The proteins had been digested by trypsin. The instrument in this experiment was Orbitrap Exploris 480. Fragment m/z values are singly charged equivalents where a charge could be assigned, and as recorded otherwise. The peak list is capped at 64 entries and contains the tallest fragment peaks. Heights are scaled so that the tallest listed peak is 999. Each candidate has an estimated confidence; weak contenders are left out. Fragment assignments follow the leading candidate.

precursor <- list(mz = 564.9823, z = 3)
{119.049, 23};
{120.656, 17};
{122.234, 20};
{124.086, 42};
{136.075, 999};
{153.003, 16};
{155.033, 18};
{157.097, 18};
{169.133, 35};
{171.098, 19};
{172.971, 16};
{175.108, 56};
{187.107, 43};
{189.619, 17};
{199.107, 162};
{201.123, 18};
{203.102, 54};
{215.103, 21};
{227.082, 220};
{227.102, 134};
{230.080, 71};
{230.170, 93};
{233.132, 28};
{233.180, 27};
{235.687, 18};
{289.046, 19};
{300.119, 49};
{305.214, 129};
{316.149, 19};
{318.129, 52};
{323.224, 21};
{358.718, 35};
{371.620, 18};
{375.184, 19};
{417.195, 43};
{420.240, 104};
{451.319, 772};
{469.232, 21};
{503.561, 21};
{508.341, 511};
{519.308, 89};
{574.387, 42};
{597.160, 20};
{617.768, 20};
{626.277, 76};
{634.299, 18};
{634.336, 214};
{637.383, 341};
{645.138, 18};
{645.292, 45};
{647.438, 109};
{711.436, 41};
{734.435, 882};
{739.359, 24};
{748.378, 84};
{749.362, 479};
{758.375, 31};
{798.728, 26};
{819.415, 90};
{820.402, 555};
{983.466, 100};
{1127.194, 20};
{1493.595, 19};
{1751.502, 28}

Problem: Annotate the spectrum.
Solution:
451.319 y1
508.341 y2
637.383 y3
734.435 y4
203.102 b2
318.129 b3
417.195 b4
358.718 y4-18^2
300.119 b3-18
175.108 a2
316.149 TDV internal
305.214 tag ion

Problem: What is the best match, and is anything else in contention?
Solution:
1. TTDVTGSIALPEGK(+304.21) (near certain, 99%)

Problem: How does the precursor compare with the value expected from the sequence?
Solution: Computed m/z 564.9828, giving -0.9 ppm error.

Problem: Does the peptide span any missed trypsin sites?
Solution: The peptide contains none.

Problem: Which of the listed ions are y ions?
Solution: y1, y2, y3 and y4.